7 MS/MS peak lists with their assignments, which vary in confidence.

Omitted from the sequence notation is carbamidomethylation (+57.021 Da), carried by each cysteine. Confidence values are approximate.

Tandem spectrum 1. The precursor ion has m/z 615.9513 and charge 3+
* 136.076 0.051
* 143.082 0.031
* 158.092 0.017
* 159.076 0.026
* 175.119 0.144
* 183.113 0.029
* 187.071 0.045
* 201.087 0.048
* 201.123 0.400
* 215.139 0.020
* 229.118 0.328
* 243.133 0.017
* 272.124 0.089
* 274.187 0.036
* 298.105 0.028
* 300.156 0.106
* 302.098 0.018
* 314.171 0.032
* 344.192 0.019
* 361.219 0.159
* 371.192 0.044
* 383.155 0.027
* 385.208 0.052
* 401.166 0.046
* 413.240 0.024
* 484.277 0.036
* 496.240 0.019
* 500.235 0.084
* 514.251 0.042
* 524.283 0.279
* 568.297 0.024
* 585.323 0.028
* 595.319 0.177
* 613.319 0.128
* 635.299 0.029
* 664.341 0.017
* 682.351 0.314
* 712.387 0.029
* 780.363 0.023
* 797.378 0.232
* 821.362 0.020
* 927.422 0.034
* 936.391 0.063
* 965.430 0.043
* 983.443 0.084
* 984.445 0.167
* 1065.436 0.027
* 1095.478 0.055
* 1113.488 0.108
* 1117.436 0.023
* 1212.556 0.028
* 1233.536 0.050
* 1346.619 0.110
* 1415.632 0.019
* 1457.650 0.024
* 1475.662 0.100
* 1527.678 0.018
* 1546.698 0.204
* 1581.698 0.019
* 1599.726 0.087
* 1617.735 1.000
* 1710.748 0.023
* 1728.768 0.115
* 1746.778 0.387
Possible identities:
1. VEAAEIVEGEDSAYSVR + a sodium ion in place of a proton (+21.982 Da) (site open) 90%
Fragment assignments: 175.119 = y1+ | 274.187 = y2+ | 361.219 = y3+ | 524.283 = y4+ | 595.319 = y5+ | 682.351 = y6+ | 797.378 = y7+ | 983.443 = y9+ | 1233.536 = y11+ | 1346.619 = y12+ | 1475.662 = y13+ | 1546.698 = y14+ | 1617.735 = y15+ | 1746.778 = y16+ | 229.118 = b2+ | 300.156 = b3+ | 371.192 = b4+ | 500.235 = b5+ | 613.319 = b6+ | 712.387 = b7+ | 158.092 = y1-NH3+ | 344.192 = y3-NH3+ | 664.341 = y6-H2O+ | 965.430 = y9-H2O+ | 1117.436 = y10-NH3+ | 1457.650 = y13-H2O+ | 1599.726 = y15-H2O+ | 1728.768 = y16-H2O+ | 201.123 = a2+ | 585.323 = a6+ | 143.082 = internal AA | 159.076 = internal SA | 187.071 = internal GE | 201.087 = internal EA | 215.139 = internal EI-CO | 243.133 = internal EI | 272.124 = internal EAA | 302.098 = internal GED | 314.171 = internal AEI | 385.208 = internal AAEI | 401.166 = internal EAAE | 413.240 = internal AEIV | 136.076 = Y immonium

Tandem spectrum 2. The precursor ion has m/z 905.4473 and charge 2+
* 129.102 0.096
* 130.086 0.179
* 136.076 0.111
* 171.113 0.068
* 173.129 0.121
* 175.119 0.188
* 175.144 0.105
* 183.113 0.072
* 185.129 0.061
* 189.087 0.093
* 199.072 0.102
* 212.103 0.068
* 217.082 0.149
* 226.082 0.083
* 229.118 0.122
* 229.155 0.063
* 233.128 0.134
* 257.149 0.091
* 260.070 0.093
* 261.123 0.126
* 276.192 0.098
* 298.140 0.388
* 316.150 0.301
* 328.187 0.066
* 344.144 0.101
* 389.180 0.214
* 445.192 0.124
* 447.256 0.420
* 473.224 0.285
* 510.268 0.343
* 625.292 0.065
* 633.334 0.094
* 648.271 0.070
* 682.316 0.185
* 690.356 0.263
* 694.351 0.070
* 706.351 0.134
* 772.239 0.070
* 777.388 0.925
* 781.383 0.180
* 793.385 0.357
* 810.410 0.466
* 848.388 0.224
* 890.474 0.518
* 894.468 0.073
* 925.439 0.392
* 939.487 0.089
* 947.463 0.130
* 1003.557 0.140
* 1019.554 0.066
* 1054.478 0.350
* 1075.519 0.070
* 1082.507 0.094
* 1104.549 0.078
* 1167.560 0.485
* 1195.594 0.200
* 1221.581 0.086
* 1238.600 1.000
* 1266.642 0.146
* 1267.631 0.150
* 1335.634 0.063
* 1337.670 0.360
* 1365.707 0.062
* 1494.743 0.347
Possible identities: not identified

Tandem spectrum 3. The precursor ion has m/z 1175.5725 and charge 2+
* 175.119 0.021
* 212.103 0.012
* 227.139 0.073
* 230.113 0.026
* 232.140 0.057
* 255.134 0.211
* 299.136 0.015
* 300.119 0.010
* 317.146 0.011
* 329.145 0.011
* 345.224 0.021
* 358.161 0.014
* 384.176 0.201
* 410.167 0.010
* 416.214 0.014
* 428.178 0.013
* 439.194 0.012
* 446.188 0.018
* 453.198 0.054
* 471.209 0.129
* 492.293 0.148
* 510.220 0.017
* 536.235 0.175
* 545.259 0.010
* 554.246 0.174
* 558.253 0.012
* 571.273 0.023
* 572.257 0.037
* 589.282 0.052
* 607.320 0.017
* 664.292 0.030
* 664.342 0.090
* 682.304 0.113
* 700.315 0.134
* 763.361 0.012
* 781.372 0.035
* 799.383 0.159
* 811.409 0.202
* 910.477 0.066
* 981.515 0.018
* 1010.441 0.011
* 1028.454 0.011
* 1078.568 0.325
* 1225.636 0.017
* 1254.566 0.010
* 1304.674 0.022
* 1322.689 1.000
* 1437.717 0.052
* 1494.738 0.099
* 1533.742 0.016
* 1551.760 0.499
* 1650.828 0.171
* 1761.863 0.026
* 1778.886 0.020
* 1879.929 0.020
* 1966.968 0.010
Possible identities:
1. (+26)-VEESTQVGGDPFPAVFGDFLGR 85%
Cleavages seen: 20 of 21
Fragment assignments: 175.119 = y1+ | 232.140 = y2+ | 345.224 = y3+ | 492.293 = y4+ | 607.320 = y5+ | 664.342 = y6+ | 811.409 = y7+ | 910.477 = y8+ | 981.515 = y9+ | 1078.568 = y10+ | 1225.636 = y11+ | 1322.689 = y12+ | 1437.717 = y13+ | 1494.738 = y14+ | 1551.760 = y15+ | 1650.828 = y16+ | 1778.886 = y17+ | 1879.929 = y18+ | 1966.968 = y19+ | 255.134 = b2+ | 384.176 = b3+ | 471.209 = b4+ | 572.257 = b5+ | 700.315 = b6+ | 799.383 = b7+ | 1028.454 = b10+ | 1304.674 = y12-H2O+ | 1533.742 = y15-H2O+ | 1761.863 = y17-NH3+ | 453.198 = b4-H2O+ | 554.246 = b5-H2O+ | 682.304 = b6-H2O+ | 781.372 = b7-H2O+ | 1010.441 = b10-H2O+ | 1254.566 = b12-H2O+ | 227.139 = a2+ | 212.103 = internal TQ-H2O | 230.113 = internal TQ | 299.136 = internal STQ-H2O | 317.146 = internal STQ | 329.145 = internal VGGD | 416.214 = internal STQV | 446.188 = internal ESTQ

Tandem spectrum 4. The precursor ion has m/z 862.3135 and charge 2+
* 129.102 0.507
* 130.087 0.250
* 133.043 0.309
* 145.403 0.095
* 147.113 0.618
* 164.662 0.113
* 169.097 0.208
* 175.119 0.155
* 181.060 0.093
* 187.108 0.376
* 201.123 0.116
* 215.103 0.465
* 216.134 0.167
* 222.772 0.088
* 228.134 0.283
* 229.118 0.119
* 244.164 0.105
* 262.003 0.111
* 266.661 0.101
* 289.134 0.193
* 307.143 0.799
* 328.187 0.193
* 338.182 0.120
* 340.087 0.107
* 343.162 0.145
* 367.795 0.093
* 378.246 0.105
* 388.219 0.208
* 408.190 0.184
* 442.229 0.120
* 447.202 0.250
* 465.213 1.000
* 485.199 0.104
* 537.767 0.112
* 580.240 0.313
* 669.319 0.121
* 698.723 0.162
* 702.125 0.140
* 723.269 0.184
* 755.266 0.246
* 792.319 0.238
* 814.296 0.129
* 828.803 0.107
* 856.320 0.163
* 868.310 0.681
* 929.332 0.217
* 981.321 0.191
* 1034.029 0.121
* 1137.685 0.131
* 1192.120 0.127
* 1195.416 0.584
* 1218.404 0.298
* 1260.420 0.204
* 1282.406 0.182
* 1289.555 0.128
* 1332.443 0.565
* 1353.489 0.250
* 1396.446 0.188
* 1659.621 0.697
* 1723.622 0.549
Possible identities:
1. VDINCEDM(ox)EDGTCK + a sodium ion in place of a proton (+21.982 Da) (site open) 90%
Fragment assignments: 147.113 = y1+ | 307.143 = y2+ | 408.190 = y3+ | 465.213 = y4+ | 580.240 = y5+ | 856.320 = y7+ | 1282.406 = y10+ | 1396.446 = y11+ | 698.723 = y11++ | 755.266 = y12++ | 215.103 = b2+ | 328.187 = b3+ | 442.229 = b4+ | 868.310 = b7+ | 129.102 = y1-H2O+ | 130.087 = y1-NH3+ | 289.134 = y2-H2O+ | 447.202 = y4-H2O+ | 792.319 = y7-CH4SO+ | 1218.404 = y10-CH4SO+ | 1332.443 = y11-CH4SO+ | 723.269 = y12-CH4SO++ | 1195.416 = b10-CH4SO+ | 1353.489 = b12-CH4SO+ | 187.108 = a2+ | 1723.622 = p+ | 201.123 = internal DI-CO | 228.134 = internal IN | 229.118 = internal DI | 343.162 = internal DIN | 133.043 = C(cam) immonium

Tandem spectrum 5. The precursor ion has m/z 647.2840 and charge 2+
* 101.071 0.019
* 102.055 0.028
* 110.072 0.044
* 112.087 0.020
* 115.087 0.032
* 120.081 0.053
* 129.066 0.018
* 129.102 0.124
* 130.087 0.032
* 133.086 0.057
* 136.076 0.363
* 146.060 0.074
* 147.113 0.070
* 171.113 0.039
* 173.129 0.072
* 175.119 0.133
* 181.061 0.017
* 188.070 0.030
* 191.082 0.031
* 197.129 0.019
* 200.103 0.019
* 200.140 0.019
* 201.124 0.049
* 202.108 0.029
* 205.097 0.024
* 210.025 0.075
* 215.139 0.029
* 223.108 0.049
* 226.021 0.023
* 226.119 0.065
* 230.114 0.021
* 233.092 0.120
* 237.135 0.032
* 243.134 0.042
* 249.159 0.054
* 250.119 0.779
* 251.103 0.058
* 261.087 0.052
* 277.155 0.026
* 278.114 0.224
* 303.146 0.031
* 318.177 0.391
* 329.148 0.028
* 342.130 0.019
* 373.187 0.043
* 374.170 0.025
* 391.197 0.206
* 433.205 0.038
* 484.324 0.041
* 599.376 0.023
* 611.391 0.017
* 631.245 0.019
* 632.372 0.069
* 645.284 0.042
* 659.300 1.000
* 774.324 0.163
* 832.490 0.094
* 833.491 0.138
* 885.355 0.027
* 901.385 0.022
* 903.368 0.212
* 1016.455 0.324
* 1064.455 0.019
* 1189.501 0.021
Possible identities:
1. NYLEDPEDE(me)R 90%
Molecular formula: C54H80N14O23; Cleavages seen: 7 of 9
Fragment assignments: 175.119 = y1+ | 318.177 = y2+ | 433.205 = y3+ | 659.300 = y5+ | 774.324 = y6+ | 903.368 = y7+ | 1016.455 = y8+ | 278.114 = b2+ | 391.197 = b3+ | 885.355 = y7-H2O+ | 261.087 = b2-NH3+ | 373.187 = b3-H2O+ | 374.170 = b3-NH3+ | 250.119 = a2+ | 215.139 = internal LE-CO | 243.134 = internal LE | 249.159 = internal YL-CO | 277.155 = internal YL | 342.130 = internal EDP | 102.055 = E immonium | 112.087 = R-NH3 immonium | 136.076 = Y immonium

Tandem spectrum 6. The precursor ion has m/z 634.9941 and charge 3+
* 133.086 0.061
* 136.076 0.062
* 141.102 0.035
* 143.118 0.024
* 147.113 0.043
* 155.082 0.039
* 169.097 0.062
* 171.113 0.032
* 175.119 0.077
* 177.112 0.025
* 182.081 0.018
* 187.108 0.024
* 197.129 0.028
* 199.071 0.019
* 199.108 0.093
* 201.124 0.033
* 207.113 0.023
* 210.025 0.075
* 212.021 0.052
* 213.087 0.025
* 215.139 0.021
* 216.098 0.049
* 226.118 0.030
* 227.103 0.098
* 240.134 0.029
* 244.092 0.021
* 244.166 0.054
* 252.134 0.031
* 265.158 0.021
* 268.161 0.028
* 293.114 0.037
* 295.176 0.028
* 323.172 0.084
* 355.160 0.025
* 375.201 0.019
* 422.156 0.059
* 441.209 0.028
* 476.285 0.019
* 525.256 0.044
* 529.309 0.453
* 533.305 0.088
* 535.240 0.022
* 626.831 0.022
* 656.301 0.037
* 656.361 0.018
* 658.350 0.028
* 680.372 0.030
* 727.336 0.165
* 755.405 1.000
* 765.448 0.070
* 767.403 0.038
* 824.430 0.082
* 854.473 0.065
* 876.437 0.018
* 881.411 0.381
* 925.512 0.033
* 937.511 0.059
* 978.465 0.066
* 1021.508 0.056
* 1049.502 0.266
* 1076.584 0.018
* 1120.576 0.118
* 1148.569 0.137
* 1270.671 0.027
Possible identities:
1. N(deam)SARPEAPGPAVPEPASVR 98%
Molecular formula: C81H131N25O28; Cleavages seen: 9 of 18
Fragment assignments: 175.119 = y1+ | 529.309 = y5+ | 265.158 = y5++ | 658.350 = y6+ | 755.405 = y7+ | 854.473 = y8+ | 925.512 = y9+ | 656.301 = b6+ | 727.336 = b7+ | 881.411 = b9+ | 441.209 = b9++ | 978.465 = b10+ | 1049.502 = b11+ | 525.256 = b11++ | 1148.569 = b12+ | 1021.508 = a11+ | 1120.576 = a12+ | 141.102 = internal AP-CO | 143.118 = internal AV-CO | 155.082 = internal PG | 169.097 = internal AP | 171.113 = internal AV | 187.108 = internal SV | 197.129 = internal VP | 199.108 = internal PE-CO | 226.118 = internal APG | 227.103 = internal PE | 252.134 = internal PGP | 323.172 = internal APGP | 355.160 = internal EAPG

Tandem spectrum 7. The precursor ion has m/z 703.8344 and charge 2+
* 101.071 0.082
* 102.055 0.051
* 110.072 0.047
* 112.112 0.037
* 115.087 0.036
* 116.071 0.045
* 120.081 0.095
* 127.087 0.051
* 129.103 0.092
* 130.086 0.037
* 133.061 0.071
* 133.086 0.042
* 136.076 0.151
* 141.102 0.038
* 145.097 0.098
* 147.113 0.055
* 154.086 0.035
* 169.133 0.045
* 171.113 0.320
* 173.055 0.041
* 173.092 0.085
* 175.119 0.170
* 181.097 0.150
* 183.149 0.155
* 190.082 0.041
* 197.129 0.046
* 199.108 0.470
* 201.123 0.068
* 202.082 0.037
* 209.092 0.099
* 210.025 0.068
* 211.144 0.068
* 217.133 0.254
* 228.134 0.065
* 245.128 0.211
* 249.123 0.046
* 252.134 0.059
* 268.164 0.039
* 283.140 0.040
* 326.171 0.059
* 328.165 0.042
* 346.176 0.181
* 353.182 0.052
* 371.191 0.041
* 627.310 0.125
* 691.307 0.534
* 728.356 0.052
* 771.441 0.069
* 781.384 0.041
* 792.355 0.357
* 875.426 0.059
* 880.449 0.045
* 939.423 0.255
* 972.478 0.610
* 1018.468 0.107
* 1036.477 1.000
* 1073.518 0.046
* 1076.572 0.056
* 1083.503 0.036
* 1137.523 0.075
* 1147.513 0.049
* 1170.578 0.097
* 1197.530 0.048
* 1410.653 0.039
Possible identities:
1. ATPTPFTPE(me)M(ox)ER 45%
2. ATPTPFTPEM(ox)E(me)R 45%
Fragment assignments under the best match: 175.119 = y1+ | 691.307 = y5+ | 792.355 = y6+ | 939.423 = y7+ | 1036.477 = y8+ | 1137.523 = y9+ | 173.092 = b2+ | 371.191 = b4+ | 627.310 = y5-CH4SO+ | 728.356 = y6-CH4SO+ | 875.426 = y7-CH4SO+ | 972.478 = y8-CH4SO+ | 1018.468 = y8-H2O+ | 1073.518 = y9-CH4SO+ | 1170.578 = y10-CH4SO+ | 252.134 = b3-H2O+ | 353.182 = b4-H2O+ | 145.097 = a2+ | 328.165 = internal TPF-H2O | 346.176 = internal TPF | 102.055 = E immonium | 120.081 = F immonium

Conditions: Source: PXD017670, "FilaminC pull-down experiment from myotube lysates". Species in the dataset: Homo sapiens and Mus musculus. Pull-down study testing whether FILIP1 and other myotube proteins bind differently to two filamin C (FLNc) fragments. His-tagged FLNc domains 1-3 and domains 18-21 on Ni-NTA beads were used as bait in lysates of differentiated mouse C2 myotubes, with empty beads as control; one gel band per lane was analysed. The proteins were cleaved with trypsin. Instrument: Q Exactive. Fragment m/z values are singly charged equivalents where a charge could be assigned, and as recorded otherwise.